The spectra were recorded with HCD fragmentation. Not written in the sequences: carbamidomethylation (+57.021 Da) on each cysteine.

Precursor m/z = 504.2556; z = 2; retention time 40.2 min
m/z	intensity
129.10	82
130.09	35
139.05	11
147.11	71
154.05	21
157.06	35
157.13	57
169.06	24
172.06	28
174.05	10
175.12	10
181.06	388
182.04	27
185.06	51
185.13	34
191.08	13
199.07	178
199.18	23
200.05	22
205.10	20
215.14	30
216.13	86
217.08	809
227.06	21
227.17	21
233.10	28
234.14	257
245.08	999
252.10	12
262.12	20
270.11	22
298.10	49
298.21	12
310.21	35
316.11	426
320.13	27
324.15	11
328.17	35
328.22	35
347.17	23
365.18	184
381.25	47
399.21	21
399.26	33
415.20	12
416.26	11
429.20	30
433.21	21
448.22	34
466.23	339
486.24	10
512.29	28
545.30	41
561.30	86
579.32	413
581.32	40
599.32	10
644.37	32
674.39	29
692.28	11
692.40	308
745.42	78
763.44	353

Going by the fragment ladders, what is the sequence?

A precursor at m/z 504.2556 with charge 2+ means a neutral mass of 1006.497 Da.

The y ladder begins at 19.018 (water plus a proton) and is read from the C-terminus:
y1 147.11: +128.09 = K
y2 234.14: +87.03 = S
y3 365.18: +131.04 = M
y4 466.23: +101.05 = T
y5 579.32: +113.09 = L/I
y6 692.40: +113.08 = L/I
y7 763.44: +71.04 = A
What is left from the last y ion to MH+: 244.06 = possibly D + E

b series (read from the N-terminus; start 1.007, a proton):
b2 245.08: +244.07 = possibly D + E, or M(+15.99) + P
b3 316.11: +71.03 = A
b4 429.20: +113.09 = L/I

So far the sequence reads (244.07 Da)ALLTMSK, with masses in place of the unread parts. L is written for L/I.

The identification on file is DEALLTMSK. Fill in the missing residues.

DE accounts for the 244.07 gap (calc. 244.070).
Peptide mass: 1006.500 Da (calculated).

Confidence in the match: 99%
Fragment matches:
129.10 y1-H2O
130.09 y1-NH3
147.11 y1
157.13 AL-CO internal
185.13 AL internal
199.18 LL-CO internal
205.10 TM-CO internal
215.14 LT internal
216.13 y2-H2O
217.08 a2
227.06 b2-H2O
227.17 LL internal
233.10 TM internal
234.14 y2
245.08 b2
298.10 b3-H2O
298.21 ALL internal
310.21 LLT-H2O internal
316.11 b3
320.13 TMS internal
328.22 LLT internal
347.17 y3-H2O
365.18 y3
399.26 ALLT internal
429.20 b4
433.21 LTMS internal
448.22 y4-H2O
466.23 y4
561.30 y5-H2O
579.32 y5
674.39 y6-H2O
692.40 y6
745.42 y7-H2O
763.44 y7